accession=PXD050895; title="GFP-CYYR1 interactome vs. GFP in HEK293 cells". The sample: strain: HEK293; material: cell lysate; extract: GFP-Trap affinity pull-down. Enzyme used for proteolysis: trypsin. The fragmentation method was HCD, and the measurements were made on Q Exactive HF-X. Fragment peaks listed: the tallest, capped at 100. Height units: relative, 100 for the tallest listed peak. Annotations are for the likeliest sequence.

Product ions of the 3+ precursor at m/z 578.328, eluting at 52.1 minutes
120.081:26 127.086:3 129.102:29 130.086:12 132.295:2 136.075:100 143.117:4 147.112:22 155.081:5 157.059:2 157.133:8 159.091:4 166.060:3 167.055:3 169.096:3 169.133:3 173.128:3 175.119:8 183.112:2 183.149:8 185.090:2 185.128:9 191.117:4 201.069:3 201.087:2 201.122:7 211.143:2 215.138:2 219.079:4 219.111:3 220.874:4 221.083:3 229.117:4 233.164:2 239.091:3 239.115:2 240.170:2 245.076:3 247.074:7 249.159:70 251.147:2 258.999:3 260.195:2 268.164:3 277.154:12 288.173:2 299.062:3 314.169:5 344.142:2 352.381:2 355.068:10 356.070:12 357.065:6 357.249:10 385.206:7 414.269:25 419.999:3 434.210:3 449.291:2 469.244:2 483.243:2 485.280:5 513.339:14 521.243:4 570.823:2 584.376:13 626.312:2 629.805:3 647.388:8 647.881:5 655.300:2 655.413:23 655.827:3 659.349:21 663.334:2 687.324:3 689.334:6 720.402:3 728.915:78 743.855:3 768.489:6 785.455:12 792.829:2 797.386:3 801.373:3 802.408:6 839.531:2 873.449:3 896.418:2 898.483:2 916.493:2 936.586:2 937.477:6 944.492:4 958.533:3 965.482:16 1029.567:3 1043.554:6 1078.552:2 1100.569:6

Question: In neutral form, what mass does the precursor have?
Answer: Using (m/z − 1.00728) × 3, the mass is 1731.962 Da.

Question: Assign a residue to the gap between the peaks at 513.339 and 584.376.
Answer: A residue mass of 71.037, that of alanine (A), matches the observed gap of 71.037.

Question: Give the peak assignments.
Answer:
y1+ +K 147.11
y2+ +I 260.20
y3+ +P 357.25
y4+ +G 414.27
y5+ +V 513.34
y6+ +A 584.38
y7+ +A 655.41
y8+ +I 768.49
y9+ +A 839.53
y10+ +P 936.59
y13++ +NRS 647.39
y14++ +Y 728.92
y15++ +I 785.46
b2+ +YI 277.15
b6+ 797.39
b8+ +PA 965.48
b8++ 483.24
b9+ +I 1078.55
y1-H2O+ 129.10
y1-NH3+ 130.09
y14-NH3++ 720.40
a2+ 249.16
internal GP-CO 127.09
internal GP 155.08
internal AI-CO 157.13
internal PA 169.10
internal PI-CO 183.15
internal SP 185.09
internal AI 185.13
internal PI 211.14
internal GPI 268.16
internal YNR 434.21
internal YNRS 521.24
imm(Y) 136.08

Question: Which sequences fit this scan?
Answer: YIYNRSPAIAAVGPIK (0.99)

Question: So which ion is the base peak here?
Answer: That's imm(Y) at m/z 136.075, in other words the immonium ion of tyrosine.

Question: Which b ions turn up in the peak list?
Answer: b2, b6, b8 and b9.

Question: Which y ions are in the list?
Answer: y1, y2, y3, y4, y5, y6, y7, y8, y9, y10, y13, y14 and y15.

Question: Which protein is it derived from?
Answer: Mitochondrial-processing peptidase subunit beta (PMPCB, O75439), residues 457 to 472.